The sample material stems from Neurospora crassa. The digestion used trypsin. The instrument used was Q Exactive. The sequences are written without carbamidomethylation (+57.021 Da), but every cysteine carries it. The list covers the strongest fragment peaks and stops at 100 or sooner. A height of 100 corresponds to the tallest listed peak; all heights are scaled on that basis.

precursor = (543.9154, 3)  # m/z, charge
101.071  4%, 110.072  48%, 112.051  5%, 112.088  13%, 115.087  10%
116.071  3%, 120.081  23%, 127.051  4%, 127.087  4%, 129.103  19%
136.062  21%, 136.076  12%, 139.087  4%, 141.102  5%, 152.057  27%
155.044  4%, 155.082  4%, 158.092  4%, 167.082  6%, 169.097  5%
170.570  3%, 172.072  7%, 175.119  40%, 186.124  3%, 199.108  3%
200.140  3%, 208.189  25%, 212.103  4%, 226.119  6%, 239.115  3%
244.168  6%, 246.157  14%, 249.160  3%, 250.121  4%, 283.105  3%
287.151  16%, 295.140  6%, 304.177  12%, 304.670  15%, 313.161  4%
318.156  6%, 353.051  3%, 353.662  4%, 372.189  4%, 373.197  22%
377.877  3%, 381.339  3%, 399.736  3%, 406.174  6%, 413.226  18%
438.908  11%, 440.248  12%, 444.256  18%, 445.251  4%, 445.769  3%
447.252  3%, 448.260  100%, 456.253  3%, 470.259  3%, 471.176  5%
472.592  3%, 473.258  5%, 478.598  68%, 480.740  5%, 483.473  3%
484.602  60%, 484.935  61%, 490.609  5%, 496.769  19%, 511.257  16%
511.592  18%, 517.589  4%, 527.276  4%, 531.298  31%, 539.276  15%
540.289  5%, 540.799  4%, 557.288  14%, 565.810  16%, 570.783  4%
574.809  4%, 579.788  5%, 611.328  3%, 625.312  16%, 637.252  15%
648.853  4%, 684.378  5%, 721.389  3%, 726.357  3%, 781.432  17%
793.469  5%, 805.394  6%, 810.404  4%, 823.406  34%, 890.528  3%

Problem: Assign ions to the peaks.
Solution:
112.088 imm. R-NH3
120.081 imm. F
158.092 y1-NH3
175.119 y1
246.157 y2
287.151 b2-NH3
304.177 b2
373.197 b3-H3PO4
399.736 y7^2+
444.256 y4
448.260 y8^2+
471.176 b3
511.257 precursor-H3PO4^3+
511.592 precursor-H3PO4^3+ isotope
531.298 y10-H3PO4^2+
637.252 b5-H3PO4
684.378 y6-NH3
781.432 y7-NH3

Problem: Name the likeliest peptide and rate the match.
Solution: FRS(ph)PS(ph)PPTRPTAR [very strong]